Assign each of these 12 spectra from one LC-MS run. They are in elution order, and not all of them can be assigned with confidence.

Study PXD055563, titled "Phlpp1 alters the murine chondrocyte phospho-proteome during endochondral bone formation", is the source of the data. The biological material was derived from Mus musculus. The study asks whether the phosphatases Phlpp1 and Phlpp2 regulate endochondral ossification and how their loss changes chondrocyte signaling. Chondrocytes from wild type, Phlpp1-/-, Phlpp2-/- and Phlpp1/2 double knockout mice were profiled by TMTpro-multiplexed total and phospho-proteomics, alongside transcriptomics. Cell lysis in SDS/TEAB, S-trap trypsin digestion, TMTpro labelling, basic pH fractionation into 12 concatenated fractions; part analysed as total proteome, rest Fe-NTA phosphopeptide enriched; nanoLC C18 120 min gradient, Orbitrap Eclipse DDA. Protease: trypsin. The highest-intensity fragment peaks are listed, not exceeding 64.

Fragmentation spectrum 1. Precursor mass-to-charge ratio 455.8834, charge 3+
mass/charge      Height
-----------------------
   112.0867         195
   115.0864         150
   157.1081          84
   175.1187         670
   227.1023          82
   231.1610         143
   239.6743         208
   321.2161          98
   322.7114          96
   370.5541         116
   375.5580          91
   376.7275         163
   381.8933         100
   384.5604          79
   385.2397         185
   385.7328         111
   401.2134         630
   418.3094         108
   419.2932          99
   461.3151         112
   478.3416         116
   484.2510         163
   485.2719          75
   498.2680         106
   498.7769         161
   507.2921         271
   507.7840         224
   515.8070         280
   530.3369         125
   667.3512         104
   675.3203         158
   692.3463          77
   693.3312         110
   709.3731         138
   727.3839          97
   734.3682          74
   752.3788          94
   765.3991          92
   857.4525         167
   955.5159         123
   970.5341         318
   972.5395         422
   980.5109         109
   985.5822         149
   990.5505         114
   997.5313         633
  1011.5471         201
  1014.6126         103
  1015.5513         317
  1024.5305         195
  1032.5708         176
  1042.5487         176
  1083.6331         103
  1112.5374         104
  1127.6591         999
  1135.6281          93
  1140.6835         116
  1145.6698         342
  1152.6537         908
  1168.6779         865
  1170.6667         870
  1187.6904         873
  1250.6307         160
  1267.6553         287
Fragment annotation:
| m/z | ion |
|---|---|
| 175.1187 | y1 +R |
| 401.2134 | y3 +PE |
| 461.3151 | b1 +[+304.2071]-R |
| 231.1610 | b1^2 |
| 157.1081 | y1-H2O |
| 484.2510 | y4-H3PO4 |
| 530.3369 | b2-H3PO4 |
| 112.0867 | R-NH3 immonium |
Matches: {"[+304.2071]-RS[+79.9663]RT[+79.9663]PER": "75%", "something unlisted": "25%"}

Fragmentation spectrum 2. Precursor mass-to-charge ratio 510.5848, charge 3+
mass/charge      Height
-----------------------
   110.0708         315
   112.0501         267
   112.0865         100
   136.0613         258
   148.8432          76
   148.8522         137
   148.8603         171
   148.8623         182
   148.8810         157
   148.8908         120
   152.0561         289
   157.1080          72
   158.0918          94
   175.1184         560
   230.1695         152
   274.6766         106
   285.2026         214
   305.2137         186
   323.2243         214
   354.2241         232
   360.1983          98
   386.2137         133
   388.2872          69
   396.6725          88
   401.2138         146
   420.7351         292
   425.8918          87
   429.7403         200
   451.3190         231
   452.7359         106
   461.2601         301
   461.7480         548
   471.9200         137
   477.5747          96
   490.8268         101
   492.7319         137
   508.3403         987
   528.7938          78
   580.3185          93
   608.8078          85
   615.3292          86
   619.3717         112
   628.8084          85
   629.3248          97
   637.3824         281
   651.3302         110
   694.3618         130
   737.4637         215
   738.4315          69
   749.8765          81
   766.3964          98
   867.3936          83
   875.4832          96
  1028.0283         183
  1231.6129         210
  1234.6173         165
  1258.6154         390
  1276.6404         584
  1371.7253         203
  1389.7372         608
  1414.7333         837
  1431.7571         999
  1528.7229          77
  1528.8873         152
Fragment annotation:
| m/z | ion |
|---|---|
| 451.3190 | y1 +K[+304.2071] |
| 508.3403 | y2 +G |
| 274.6766 | y3-NH3^2 |
| 867.3936 | b4-H3PO4 |
| 110.0708 | H immonium |
| 305.2137 | whole tag |
Matches: {"[+304.2071]-HVY[+79.9663]T[+79.9663]GGK[+304.2071]": "35%", "[+304.2071]-SRS[+79.9663]EERPER": "5%", "something unlisted": "60%"}
More than one peptide fits the precursor and some of the fragments.

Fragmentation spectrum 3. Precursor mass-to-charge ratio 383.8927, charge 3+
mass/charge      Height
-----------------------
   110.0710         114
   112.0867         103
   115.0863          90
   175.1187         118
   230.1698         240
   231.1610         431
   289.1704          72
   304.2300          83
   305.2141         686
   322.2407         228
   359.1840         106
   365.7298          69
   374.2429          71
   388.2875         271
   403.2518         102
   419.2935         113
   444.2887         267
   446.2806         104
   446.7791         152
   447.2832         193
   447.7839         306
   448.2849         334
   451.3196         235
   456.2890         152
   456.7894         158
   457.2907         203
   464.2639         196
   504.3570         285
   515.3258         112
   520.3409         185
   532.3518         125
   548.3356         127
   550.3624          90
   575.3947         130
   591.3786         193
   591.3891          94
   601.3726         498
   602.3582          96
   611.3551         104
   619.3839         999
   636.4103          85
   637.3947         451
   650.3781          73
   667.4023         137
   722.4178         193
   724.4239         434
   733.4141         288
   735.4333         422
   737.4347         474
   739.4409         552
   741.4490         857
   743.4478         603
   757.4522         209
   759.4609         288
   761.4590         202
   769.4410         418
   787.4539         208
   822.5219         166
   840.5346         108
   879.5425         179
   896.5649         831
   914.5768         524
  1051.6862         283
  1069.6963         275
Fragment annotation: -
Matches: not identified

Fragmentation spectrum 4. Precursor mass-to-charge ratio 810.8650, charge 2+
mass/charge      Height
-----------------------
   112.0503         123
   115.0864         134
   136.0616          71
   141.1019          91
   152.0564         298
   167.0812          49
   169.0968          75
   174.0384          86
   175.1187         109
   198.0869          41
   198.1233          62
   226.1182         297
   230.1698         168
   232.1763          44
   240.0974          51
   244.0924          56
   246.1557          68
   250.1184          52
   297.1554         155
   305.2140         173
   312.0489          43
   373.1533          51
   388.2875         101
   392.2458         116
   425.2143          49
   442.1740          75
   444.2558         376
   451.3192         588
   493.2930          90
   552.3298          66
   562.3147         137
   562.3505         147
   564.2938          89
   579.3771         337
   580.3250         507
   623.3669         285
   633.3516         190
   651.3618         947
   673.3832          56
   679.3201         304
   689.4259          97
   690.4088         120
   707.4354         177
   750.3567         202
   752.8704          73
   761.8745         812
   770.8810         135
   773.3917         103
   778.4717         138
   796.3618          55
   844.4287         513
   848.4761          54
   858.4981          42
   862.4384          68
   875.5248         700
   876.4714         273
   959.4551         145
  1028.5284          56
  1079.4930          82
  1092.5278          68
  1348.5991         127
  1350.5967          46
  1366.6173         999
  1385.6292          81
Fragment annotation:
| m/z | ion |
|---|---|
| 175.1187 | y1 +R |
| 246.1557 | y2 +A |
| 444.2558 | y4 +PT |
| 564.2938 | b3 +[+304.2071]-GSD |
| 679.3201 | b4 +D |
| 750.3567 | b5 +A |
| 773.3917 | y7-H3PO4 |
| 844.4287 | y8-H3PO4 |
| 959.4551 | y9-H3PO4 |
| 1079.4930 | b8-H3PO4 |
| 761.8745 | prec-H3PO4^2 |
| 305.2140 | whole tag |
Matches: {"[+304.2071]-GSDDAPYS[+79.9663]PTAR": "99%"}

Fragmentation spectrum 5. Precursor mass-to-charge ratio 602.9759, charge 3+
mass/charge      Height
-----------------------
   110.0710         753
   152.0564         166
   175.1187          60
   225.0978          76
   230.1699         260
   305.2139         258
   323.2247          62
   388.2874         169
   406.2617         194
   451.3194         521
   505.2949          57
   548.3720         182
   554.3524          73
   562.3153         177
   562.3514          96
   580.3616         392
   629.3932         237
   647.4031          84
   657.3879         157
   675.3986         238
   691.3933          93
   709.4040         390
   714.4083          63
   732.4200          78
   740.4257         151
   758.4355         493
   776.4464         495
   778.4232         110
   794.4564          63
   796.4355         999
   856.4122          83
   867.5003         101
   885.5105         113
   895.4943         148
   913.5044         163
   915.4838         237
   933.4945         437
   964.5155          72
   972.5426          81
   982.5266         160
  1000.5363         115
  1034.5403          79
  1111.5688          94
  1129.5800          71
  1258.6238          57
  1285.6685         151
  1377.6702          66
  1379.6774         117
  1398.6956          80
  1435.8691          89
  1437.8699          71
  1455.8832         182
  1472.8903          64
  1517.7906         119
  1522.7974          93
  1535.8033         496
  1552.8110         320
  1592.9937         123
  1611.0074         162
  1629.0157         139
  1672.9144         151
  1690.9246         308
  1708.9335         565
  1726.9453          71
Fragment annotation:
| m/z | ion |
|---|---|
| 451.3194 | y1 +K[+304.2071] |
| 580.3616 | y2 +E |
| 709.4040 | y3 +E |
| 796.4355 | y4 +S |
| 933.4945 | y5 +H |
| 1034.5403 | y6 +T |
| 406.2617 | b1 +[+304.2071]-T |
| 562.3514 | y2-H2O |
| 691.3933 | y3-H2O |
| 778.4232 | y4-H2O |
| 915.4838 | y5-H2O |
| 562.3153 | b3-H3PO4 |
| 675.3986 | b4-H3PO4 |
| 776.4464 | b5-H3PO4 |
| 856.4122 | b5-H2O |
| 913.5044 | b6-H3PO4 |
| 1000.5363 | b7-H3PO4 |
| 1129.5800 | b8-H3PO4 |
| 1258.6238 | b9-H3PO4 |
| 225.0978 | internal-HS |
| 110.0710 | H immonium |
| 305.2139 | whole tag |
Matches: {"[+304.2071]-TS[+79.9663]SLTHSEEK[+304.2071]": "65%", "[+304.2071]-TSS[+79.9663]LTHSEEK[+304.2071]": "35%"}
Localization is not certain.

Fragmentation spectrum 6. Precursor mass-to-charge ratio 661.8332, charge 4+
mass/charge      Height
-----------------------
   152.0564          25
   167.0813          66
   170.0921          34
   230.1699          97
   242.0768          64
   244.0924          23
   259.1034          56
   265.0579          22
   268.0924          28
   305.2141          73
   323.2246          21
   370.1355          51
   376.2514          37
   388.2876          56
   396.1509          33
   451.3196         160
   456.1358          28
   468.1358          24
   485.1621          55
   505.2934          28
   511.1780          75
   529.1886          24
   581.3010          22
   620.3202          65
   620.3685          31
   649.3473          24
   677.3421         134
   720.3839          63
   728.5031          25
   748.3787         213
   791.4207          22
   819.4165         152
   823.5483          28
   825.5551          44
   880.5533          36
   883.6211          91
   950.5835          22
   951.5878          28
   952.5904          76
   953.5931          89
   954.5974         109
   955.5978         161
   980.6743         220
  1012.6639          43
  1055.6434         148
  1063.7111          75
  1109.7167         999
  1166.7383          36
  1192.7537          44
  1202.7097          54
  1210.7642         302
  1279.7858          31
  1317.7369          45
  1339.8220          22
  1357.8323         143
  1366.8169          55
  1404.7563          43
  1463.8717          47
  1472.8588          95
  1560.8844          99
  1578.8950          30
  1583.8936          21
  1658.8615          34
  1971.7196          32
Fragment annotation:
| m/z | ion |
|---|---|
| 451.3196 | y1 +K[+304.2071] |
| 883.6211 | y2 +K[+304.2071] |
| 980.6743 | y3 +P |
| 376.2514 | b1 +[+304.2071]-A |
| 505.2934 | b2 +E |
| 620.3202 | b3 +D |
| 677.3421 | b4 +G |
| 748.3787 | b5 +A |
| 819.4165 | b6 +A |
| 1063.7111 | y4-H3PO4 |
| 1192.7537 | y5-H3PO4 |
| 1279.7858 | y6-H3PO4 |
| 1366.8169 | y7-H3PO4 |
| 1463.8717 | y8-H3PO4 |
| 649.3473 | a4 |
| 720.3839 | a5 |
| 791.4207 | a6 |
| 244.0924 | internal-DGA |
| 305.2141 | whole tag |
Matches: {"[+304.2071]-AEDGAAPS[+79.9663]PSSET[+79.9663]PK[+304.2071]K[+304.2071]": "70%", "[+304.2071]-AEDGAAPS[+79.9663]PSS[+79.9663]ETPK[+304.2071]K[+304.2071]": "20%"}
Localization is not certain.

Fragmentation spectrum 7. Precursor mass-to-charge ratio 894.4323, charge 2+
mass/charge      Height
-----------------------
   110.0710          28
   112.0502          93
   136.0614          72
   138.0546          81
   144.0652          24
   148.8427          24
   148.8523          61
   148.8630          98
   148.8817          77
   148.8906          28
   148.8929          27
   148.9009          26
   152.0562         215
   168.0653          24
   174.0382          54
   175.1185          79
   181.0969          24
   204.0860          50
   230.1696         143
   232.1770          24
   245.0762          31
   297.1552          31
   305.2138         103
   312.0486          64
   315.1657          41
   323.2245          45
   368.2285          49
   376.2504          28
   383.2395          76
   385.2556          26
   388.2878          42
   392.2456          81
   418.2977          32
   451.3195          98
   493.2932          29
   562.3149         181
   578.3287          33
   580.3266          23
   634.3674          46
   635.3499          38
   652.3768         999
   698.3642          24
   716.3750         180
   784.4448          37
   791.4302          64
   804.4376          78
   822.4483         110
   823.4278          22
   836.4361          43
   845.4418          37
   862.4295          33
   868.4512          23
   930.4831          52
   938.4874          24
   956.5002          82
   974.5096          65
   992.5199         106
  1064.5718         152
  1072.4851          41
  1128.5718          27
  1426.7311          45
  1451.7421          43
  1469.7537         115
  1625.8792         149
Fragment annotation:
| m/z | ion |
|---|---|
| 175.1185 | y1 +R |
| 385.2556 | y3 +PI |
| 716.3750 | y6 +PSM[+15.9949] |
| 1128.5718 | y10 |
| 392.2456 | b1 +[+304.2071]-S |
| 493.2932 | b2 +T |
| 1072.4851 | b7 |
| 368.2285 | y3-NH3 |
| 652.3768 | y6-CH4SO |
| 698.3642 | y6-H2O |
| 868.4512 | y8-CH4SO |
| 1064.5718 | y10-CH4SO |
| 562.3149 | b3-H3PO4 |
| 974.5096 | b7-H3PO4 |
| 845.4418 | prec-H3PO4^2 |
| 862.4295 | prec-CH4SO^2 |
| 305.2138 | whole tag |
Matches: {"[+304.2071]-STS[+79.9663]PVTDPSM[+15.9949]PIR": "90%", "[+304.2071]-STSPVT[+79.9663]DPSM[+15.9949]PIR": "5%"}
Localization is not certain.

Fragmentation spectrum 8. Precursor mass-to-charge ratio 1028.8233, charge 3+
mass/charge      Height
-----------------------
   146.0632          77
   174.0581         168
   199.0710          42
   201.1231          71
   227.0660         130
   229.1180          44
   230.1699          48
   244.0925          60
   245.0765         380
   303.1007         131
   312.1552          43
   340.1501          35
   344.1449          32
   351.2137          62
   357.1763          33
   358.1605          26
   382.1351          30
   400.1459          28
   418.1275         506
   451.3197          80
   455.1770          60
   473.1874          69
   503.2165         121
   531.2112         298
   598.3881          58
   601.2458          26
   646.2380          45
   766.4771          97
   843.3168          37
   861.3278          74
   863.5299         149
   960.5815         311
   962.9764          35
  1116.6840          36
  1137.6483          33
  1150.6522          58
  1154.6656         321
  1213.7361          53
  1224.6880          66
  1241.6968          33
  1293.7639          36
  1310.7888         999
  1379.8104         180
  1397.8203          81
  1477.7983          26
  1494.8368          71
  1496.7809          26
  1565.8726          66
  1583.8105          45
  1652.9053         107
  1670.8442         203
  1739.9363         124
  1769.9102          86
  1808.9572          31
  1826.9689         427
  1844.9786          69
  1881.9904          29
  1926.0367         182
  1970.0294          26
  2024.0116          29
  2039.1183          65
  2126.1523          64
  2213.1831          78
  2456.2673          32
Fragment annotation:
| m/z | ion |
|---|---|
| 451.3197 | y1 +K[+304.2071] |
| 598.3881 | y2 +F |
| 766.4771 | y4 +PA |
| 863.5299 | y5 +P |
| 960.5815 | y6 +P |
| 1116.6840 | y7 +R |
| 1213.7361 | y8 +P |
| 1310.7888 | y9 +P |
| 1477.7983 | y10 +S[+79.9663] |
| 962.9764 | y15^2 |
| 2024.0116 | y16 +V |
| 174.0581 | b1 +[+42.0106]-M |
| 303.1007 | b2 +E |
| 418.1275 | b3 +D |
| 531.2112 | b4 +I |
| 646.2380 | b5 +D |
| 861.3278 | b7 +QS |
| 1293.7639 | y9-NH3 |
| 1379.8104 | y10-H3PO4 |
| 1494.8368 | y11-H3PO4 |
| 1565.8726 | y12-H3PO4 |
| 1652.9053 | y13-H3PO4 |
| 1739.9363 | y14-H3PO4 |
| 1826.9689 | y15-H3PO4 |
| 1926.0367 | y16-H3PO4 |
| 2039.1183 | y17-H3PO4 |
| 2126.1523 | y18-H3PO4 |
| 2213.1831 | y19-H3PO4 |
| 2456.2673 | y21-H3PO4 |
| 843.3168 | b7-H2O |
| 146.0632 | a1 |
| 503.2165 | a4 |
| 201.1231 | internal-SL |
| 227.0660 | internal-ED-H2O |
| 229.1180 | internal-DI |
| 244.0925 | internal-DQ |
| 245.0765 | internal-ED |
| 340.1501 | internal-EDI-H2O |
| 344.1449 | internal-DID |
| 351.2137 | internal-PPR |
| 357.1763 | internal-IDQ |
| 358.1605 | internal-EDI |
| 473.1874 | internal-EDID |
Matches: {"[+42.0106]-MEDIDQSSLVSSSADS[+79.9663]PPRPPPAFK[+304.2071]": "95%"}

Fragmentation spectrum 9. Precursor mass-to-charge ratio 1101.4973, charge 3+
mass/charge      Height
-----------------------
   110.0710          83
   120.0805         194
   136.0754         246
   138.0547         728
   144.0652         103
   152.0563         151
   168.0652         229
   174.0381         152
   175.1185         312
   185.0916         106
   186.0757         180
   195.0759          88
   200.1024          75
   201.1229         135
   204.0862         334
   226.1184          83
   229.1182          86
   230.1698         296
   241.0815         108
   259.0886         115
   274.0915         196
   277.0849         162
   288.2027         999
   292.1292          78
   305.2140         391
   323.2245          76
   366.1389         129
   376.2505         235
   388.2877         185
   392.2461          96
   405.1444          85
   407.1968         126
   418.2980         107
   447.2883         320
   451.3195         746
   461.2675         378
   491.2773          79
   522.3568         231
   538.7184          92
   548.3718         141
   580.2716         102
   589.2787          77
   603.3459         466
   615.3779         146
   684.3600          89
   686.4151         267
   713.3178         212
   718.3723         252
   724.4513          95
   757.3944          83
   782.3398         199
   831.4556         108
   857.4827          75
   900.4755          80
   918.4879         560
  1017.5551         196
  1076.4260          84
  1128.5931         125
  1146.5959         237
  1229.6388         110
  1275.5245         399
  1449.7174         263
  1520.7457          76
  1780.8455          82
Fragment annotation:
| m/z | ion |
|---|---|
| 175.1185 | y1 +R |
| 288.2027 | y2 +L |
| 603.3459 | y5 +SLD |
| 718.3723 | y6 +D |
| 831.4556 | y7 +L |
| 918.4879 | y8 +S |
| 1017.5551 | y9 +V |
| 1146.5959 | y10 +E |
| 392.2461 | b1 +[+304.2071]-S |
| 713.3178 | b4 +S[+79.9663]PG |
| 1076.4260 | b7 +SM[+15.9949]E |
| 1275.5245 | b9 +QA |
| 900.4755 | y8-H2O |
| 1128.5931 | y10-H2O |
| 1229.6388 | y11-CH4SO |
| 1449.7174 | y13-CH4SO |
| 461.2675 | b2-H3PO4 |
| 782.3398 | b5-H2O |
| 292.1292 | internal-AGY |
| 405.1444 | internal-M[+15.9949]EQ |
| 136.0754 | Y immonium |
| 305.2140 | whole tag |
Matches: {"[+304.2071]-SS[+79.9663]PGSM[+15.9949]EQAALGDSAGYM[+15.9949]EVSLDSLDLR": "90%"}

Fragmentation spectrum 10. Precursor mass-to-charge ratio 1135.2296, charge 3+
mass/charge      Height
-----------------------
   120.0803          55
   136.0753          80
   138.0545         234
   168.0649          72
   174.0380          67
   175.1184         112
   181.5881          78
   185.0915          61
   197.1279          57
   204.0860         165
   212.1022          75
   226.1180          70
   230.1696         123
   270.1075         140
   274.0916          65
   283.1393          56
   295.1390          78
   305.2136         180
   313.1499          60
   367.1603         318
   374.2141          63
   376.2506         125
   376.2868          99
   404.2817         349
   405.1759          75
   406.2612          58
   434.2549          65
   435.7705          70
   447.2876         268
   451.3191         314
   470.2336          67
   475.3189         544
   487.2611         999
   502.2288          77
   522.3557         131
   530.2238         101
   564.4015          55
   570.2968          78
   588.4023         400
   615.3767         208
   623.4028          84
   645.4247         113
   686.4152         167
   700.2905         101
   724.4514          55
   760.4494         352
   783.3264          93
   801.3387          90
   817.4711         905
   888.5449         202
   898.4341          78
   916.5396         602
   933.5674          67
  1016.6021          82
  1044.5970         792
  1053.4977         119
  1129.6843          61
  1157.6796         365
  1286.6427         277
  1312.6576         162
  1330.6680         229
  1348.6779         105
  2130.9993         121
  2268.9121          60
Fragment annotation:
| m/z | ion |
|---|---|
| 175.1184 | y1 +R |
| 487.2611 | y5 |
| 404.2817 | b1 +[+304.2071]-V |
| 475.3189 | b2 +A |
| 588.4023 | b3 +L |
| 645.4247 | b4 +G |
| 760.4494 | b5 +D |
| 817.4711 | b6 +G |
| 916.5396 | b7 +V |
| 1044.5970 | b8 +Q |
| 1157.6796 | b9 +L |
| 470.2336 | y5-NH3 |
| 570.2968 | y6-H3PO4 |
| 1330.6680 | y14-H3PO4 |
| 376.2868 | a1 |
| 888.5449 | a7 |
| 1016.6021 | a8 |
| 1129.6843 | a9 |
| 212.1022 | internal-PGG |
| 270.1075 | internal-PGD |
| 313.1499 | internal-TPGG |
| 367.1603 | internal-PPGD |
| 530.2238 | internal-PPGDY |
| 120.0803 | F immonium |
| 136.0753 | Y immonium |
| 305.2136 | whole tag |
Matches: {"[+304.2071]-VALGDGVQLPPGDYSTTPGGTLFSTT[+79.9663]PGGTR": "55%", "[+304.2071]-VALGDGVQLPPGDYSTT[+79.9663]PGGTLFSTTPGGTR": "15%", "[+304.2071]-VALGDGVQLPPGDYSTTPGGTLFS[+79.9663]TTPGGTR": "5%", "something unlisted": "25%"}
Localization is not certain.

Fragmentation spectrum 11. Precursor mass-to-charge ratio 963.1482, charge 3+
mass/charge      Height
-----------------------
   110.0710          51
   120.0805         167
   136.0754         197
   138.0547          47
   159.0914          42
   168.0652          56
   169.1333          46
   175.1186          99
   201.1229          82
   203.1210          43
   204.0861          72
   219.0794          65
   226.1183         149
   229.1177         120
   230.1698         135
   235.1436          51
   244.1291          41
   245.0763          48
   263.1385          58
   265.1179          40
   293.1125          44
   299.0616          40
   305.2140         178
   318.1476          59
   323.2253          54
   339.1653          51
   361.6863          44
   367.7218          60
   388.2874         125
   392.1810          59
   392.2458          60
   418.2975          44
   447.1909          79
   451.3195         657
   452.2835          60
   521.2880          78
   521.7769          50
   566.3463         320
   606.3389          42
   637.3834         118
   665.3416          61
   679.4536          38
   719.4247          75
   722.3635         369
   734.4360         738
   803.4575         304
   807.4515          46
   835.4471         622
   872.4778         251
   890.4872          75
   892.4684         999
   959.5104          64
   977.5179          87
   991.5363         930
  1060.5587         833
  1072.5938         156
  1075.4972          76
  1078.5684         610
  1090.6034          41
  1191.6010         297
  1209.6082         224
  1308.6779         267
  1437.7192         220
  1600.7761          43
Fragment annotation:
| m/z | ion |
|---|---|
| 451.3195 | y1 +K[+304.2071] |
| 566.3463 | y2 +D |
| 637.3834 | y3 +A |
| 734.4360 | y4 +P |
| 367.7218 | y4^2 |
| 1075.4972 | y7 +SSS[+79.9663] |
| 392.2458 | b1 +[+304.2071]-S |
| 521.2880 | b2 +E |
| 665.3416 | b4 +SG |
| 722.3635 | b5 +G |
| 835.4471 | b6 +L |
| 892.4684 | b7 +G |
| 991.5363 | b8 +V |
| 1078.5684 | b9 +S |
| 1209.6082 | b10 +M |
| 1308.6779 | b11 +V |
| 1437.7192 | b12 +E |
| 1600.7761 | b13 +Y |
| 803.4575 | y5-H3PO4 |
| 890.4872 | y6-H3PO4 |
| 977.5179 | y7-H3PO4 |
| 1090.6034 | y8-H3PO4 |
| 1060.5587 | b9-H2O |
| 1191.6010 | b10-H2O |
| 807.4515 | a6 |
| 201.1229 | internal-LS |
| 219.0794 | internal-SM |
| 226.1183 | internal-GVS-H2O |
| 229.1177 | internal-VE |
| 235.1436 | internal-YV-CO |
| 244.1291 | internal-GVS |
| 263.1385 | internal-YV |
| 265.1179 | internal-EY-CO |
| 293.1125 | internal-EY |
| 318.1476 | internal-VSM |
| 392.1810 | internal-VEY |
| 447.1909 | internal-SMVE |
| 136.0754 | Y immonium |
| 305.2140 | whole tag |
Matches: {"[+304.2071]-SESGGLGVSMVEYVLSSS[+79.9663]PADK[+304.2071]": "95%"}

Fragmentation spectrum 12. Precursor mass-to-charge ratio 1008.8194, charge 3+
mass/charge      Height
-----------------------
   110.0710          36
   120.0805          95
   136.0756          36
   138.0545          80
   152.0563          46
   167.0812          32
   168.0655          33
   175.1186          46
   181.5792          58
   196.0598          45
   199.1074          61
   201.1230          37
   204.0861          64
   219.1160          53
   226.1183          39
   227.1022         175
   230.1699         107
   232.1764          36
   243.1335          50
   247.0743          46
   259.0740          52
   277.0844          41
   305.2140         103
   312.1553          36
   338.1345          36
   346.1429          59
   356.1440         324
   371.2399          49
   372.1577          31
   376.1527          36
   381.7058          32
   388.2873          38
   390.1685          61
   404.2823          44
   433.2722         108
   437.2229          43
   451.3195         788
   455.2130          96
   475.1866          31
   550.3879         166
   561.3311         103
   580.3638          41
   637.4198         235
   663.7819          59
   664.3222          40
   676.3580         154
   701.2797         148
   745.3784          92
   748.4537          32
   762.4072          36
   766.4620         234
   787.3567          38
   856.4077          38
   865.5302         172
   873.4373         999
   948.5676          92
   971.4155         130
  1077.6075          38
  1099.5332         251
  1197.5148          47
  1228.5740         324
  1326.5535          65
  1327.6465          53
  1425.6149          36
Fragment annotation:
| m/z | ion |
|---|---|
| 451.3195 | y1 +K[+304.2071] |
| 550.3879 | y2 +V |
| 637.4198 | y3 +S |
| 766.4620 | y4 +E |
| 865.5302 | y5 +V |
| 433.2722 | b1 +[+304.2071]-Q |
| 561.3311 | b2 +Q |
| 676.3580 | b3 +D |
| 971.4155 | b5 +S[+79.9663]Q |
| 1197.5148 | b7 +PE |
| 1326.5535 | b8 +E |
| 1425.6149 | b9 +V |
| 748.4537 | y4-H2O |
| 948.5676 | y6-CH4SO |
| 1077.6075 | y7-CH4SO |
| 745.3784 | b4-H3PO4 |
| 873.4373 | b5-H3PO4 |
| 1099.5332 | b7-H3PO4 |
| 1228.5740 | b8-H3PO4 |
| 1327.6465 | b9-H3PO4 |
| 199.1074 | internal-PE-CO |
| 226.1183 | internal-QP |
| 227.1022 | internal-PE |
| 243.1335 | internal-LE |
| 247.0743 | internal-MD |
| 259.0740 | internal-EM[+15.9949]-H2O |
| 277.0844 | internal-EM[+15.9949] |
| 338.1345 | internal-PEE-H2O |
| 346.1429 | internal-VMD |
| 356.1440 | internal-PEE |
| 372.1577 | internal-LEM[+15.9949]-H2O |
| 376.1527 | internal-EM[+15.9949]V |
| 390.1685 | internal-LEM[+15.9949] |
| 455.2130 | internal-PEEV |
| 475.1866 | internal-EVMD |
| 701.2797 | internal-PEEVMD |
| 305.2140 | whole tag |
Matches: {"[+304.2071]-QQDS[+79.9663]QPEEVMDVLEM[+15.9949]VESVK[+304.2071]": "85%", "[+304.2071]-QQDS[+79.9663]QPEEVM[+15.9949]DVLEMVESVK[+304.2071]": "15%"}
Localization is not certain.